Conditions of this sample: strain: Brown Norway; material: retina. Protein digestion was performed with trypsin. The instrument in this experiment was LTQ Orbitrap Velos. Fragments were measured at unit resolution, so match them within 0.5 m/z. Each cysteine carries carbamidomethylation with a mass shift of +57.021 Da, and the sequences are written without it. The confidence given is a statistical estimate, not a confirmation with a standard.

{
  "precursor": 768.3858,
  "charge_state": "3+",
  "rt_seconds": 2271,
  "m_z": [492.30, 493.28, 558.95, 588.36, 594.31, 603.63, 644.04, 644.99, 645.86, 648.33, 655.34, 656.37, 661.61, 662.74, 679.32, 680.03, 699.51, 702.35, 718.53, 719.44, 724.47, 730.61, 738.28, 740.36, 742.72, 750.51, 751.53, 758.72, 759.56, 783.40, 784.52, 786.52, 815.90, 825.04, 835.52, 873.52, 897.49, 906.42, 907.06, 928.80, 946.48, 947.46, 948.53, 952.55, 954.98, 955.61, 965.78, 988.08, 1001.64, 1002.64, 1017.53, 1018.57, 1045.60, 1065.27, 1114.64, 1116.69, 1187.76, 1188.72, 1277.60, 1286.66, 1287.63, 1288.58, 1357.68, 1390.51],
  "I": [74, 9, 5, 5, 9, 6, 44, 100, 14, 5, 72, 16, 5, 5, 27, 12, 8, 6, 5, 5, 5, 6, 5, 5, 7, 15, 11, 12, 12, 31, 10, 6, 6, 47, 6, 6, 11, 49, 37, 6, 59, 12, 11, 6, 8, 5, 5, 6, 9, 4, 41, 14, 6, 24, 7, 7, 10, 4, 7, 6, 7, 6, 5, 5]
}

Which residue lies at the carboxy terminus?
R, that is, arginine.

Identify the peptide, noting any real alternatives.
DVGSLKVSSGAWVAYQYPGYR - 99%

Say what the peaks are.
492.30 -> y4 | 655.34 -> y5 | 946.48 -> y7 | 906.42 -> b17(2+) | 825.04 -> b16(2+) | 644.04 -> b13(2+) | 1017.53 -> y8 | 783.40 -> y6 | 679.32 -> b14(2+) | 1065.27 -> b20(2+) | 656.37 -> y5 isotope | 750.51 -> y13-18(2+) | 1018.57 -> y8 isotope | 759.56 -> y13(2+) | 947.46 -> y7 isotope | 897.49 -> b17-18(2+) | 1187.76 -> b12 | 784.52 -> y6 isotope | 493.28 -> y4 isotope | 1001.64 -> b11 | 594.31 -> b12(2+) | 699.51 -> b7 | 954.98 -> b18(2+) | 1116.69 -> y9 | 873.52 -> b9 | 1286.66 -> b13 | 815.90 -> b16-18(2+) | 786.52 -> b8 | 1357.68 -> b14 | 558.95 -> y9(2+) | 1002.64 -> b11 isotope | 1188.72 -> b12 isotope

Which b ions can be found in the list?
b7, b8, b9, b11, b12, b13, b14, b16, b17, b18 and b20.